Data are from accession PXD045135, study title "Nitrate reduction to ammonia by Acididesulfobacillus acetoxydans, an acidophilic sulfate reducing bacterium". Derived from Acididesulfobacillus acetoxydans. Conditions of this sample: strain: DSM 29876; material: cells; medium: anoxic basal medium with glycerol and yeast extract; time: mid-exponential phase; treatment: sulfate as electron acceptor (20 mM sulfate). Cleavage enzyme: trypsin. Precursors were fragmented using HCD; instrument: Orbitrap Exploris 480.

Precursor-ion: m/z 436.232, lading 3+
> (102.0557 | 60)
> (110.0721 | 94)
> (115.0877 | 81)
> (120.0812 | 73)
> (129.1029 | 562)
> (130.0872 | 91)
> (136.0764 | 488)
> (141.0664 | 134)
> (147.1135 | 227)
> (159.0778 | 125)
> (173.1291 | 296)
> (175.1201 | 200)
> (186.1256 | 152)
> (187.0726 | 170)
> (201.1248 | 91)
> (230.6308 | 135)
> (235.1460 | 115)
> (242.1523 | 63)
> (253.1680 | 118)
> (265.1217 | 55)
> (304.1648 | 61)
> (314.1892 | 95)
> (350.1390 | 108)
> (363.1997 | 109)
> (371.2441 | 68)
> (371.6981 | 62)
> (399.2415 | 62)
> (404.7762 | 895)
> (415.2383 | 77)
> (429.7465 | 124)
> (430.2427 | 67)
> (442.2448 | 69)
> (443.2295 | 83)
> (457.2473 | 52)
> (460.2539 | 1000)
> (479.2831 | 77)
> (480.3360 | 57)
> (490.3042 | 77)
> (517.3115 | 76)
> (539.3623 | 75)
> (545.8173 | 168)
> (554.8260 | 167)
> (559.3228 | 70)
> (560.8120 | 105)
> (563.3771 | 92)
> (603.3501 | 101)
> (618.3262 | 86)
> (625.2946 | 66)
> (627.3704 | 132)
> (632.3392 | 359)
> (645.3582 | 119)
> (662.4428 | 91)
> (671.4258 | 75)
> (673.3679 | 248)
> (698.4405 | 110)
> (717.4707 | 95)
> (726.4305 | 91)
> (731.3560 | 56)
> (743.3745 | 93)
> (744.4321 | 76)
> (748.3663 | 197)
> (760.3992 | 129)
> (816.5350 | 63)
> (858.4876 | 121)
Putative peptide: ADYVGKNVPTSR
Probability correct: 0.99
Matched intensity: 37%
Bond coverage: 9 of 11
From protein: Bifunctional protein PyrR (pyrR, A0A8S0X6W9)
Residues whose order the peaks leave open: G5-K6, T10-S11
Explained peaks:
> (102.0557 | 60) "?"
> (110.0721 | 94) "?"
> (115.0877 | 81) "?"
> (120.0812 | 73) "?"
> (129.1029 | 562) "?"
> (130.0872 | 91) "?"
> (136.0764 | 488) "imm(Y)"
> (141.0664 | 134) "?"
> (147.1135 | 227) "?"
> (159.0778 | 125) "a2+"
> (173.1291 | 296) "?"
> (175.1201 | 200) "y1+"
> (186.1256 | 152) "?"
> (187.0726 | 170) "b2+"
> (201.1248 | 91) "?"
> (230.6308 | 135) "y4++"
> (235.1460 | 115) "?"
> (242.1523 | 63) "?"
> (253.1680 | 118) "?"
> (265.1217 | 55) "?"
> (304.1648 | 61) "?"
> (314.1892 | 95) "?"
> (350.1390 | 108) "b3+"
> (363.1997 | 109) "y3+"
> (371.2441 | 68) "?"
> (371.6981 | 62) "?"
> (399.2415 | 62) "?"
> (404.7762 | 895) "?"
> (415.2383 | 77) "?"
> (429.7465 | 124) "y8++"
> (430.2427 | 67) "?"
> (442.2448 | 69) "y4-H2O+"
> (443.2295 | 83) "y4-NH3+"
> (457.2473 | 52) "?"
> (460.2539 | 1000) "y4+"
> (479.2831 | 77) "y9++"
> (480.3360 | 57) "?"
> (490.3042 | 77) "?"
> (517.3115 | 76) "?"
> (539.3623 | 75) "?"
> (545.8173 | 168) "?"
> (554.8260 | 167) "?"
> (559.3228 | 70) "y5+"
> (560.8120 | 105) "y10++"
> (563.3771 | 92) "?"
> (603.3501 | 101) "?"
> (618.3262 | 86) "y11++"
> (625.2946 | 66) "?"
> (627.3704 | 132) "?"
> (632.3392 | 359) "?"
> (645.3582 | 119) "?"
> (662.4428 | 91) "?"
> (671.4258 | 75) "?"
> (673.3679 | 248) "y6+"
> (698.4405 | 110) "?"
> (717.4707 | 95) "?"
> (726.4305 | 91) "?"
> (731.3560 | 56) "?"
> (743.3745 | 93) "?"
> (744.4321 | 76) "?"
> (748.3663 | 197) "b7+"
> (760.3992 | 129) "?"
> (816.5350 | 63) "?"
> (858.4876 | 121) "y8+"